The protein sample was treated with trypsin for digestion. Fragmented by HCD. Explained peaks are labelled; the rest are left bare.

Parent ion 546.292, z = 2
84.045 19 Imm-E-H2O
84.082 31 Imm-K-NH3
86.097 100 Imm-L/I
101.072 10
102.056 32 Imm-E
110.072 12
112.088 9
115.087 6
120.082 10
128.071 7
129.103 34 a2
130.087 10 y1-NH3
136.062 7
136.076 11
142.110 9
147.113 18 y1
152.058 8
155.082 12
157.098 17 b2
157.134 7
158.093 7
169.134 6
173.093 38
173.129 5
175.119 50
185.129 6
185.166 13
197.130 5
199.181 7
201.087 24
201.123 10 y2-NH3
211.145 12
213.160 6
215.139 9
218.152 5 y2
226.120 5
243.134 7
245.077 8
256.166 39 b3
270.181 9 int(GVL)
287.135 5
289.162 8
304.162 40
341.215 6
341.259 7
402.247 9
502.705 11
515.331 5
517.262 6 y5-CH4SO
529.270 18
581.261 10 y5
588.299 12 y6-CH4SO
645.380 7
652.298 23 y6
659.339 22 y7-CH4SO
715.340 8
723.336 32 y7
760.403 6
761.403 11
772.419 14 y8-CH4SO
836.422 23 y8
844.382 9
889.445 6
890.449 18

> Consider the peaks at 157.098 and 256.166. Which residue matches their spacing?
It works out to 99.068, which fits valine (V) (residue mass 99.068).

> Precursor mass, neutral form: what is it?
1090.569 Da, i.e. (m/z − 1.00728) × 2.

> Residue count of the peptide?
The peptide has 11 residues.

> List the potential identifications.
1. VGVLAASM(+15.99)EAK [99%]

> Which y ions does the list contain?
y1, y2, y5, y6, y7 and y8.